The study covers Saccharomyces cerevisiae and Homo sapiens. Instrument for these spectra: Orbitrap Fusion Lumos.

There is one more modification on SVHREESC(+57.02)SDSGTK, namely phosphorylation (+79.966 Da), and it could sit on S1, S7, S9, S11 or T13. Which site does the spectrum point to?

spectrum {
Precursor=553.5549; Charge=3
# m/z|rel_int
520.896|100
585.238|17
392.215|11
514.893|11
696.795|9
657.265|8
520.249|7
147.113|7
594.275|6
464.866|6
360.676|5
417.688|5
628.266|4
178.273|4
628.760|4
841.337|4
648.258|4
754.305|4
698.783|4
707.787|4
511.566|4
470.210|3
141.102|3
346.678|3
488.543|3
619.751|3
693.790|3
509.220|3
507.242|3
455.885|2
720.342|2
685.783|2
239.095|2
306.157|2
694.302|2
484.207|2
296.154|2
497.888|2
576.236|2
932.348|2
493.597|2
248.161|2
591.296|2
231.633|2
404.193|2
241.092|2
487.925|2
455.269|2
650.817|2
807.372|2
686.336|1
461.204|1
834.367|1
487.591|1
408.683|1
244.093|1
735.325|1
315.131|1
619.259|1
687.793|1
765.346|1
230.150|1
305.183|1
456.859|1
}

It is on S1, making the peptide S(+79.97)VHREESC(+57.02)SDSGTK. Take y11(2+) at 628.266, y12(2+) at 696.795 and y8 at 841.337: this evidence fits S1 and not S7. Evidence: y6 at 594.275, y11(2+) at 628.266 and y12(2+) at 696.795. Fits S1. Does not fit S9. Agreement with y4 at 392.215, y6 at 594.275 and y12(2+) at 696.795 is found for S1 but not for S11.

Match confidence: secure
Interpreted peaks:
147.11 y1
230.15 y2-H2O
231.63 b4-H3PO4(2+)
248.16 y2
296.15 b5-H3PO4(2+)
305.18 y3
306.16 b3-H3PO4
360.68 b6-H3PO4(2+)
392.22 y4
404.19 b7-H3PO4(2+)
464.87 y12(3+)
484.21 b8-H3PO4(2+)
497.89 y13(3+)
507.24 y5
520.90 p-H3PO4(3+)
585.24 b10-H3PO4(2+)
591.30 b5-H3PO4
594.28 y6
619.26 y11-H2O(2+)
619.75 y11-NH3(2+)
628.27 y11(2+)
628.76 y11(2+)+i
657.27 b12-H3PO4(2+)
687.79 y12-H2O(2+)
696.80 y12(2+)
707.79 b13-H3PO4(2+)
720.34 b6-H3PO4
754.31 y7
807.37 b7-H3PO4
841.34 y8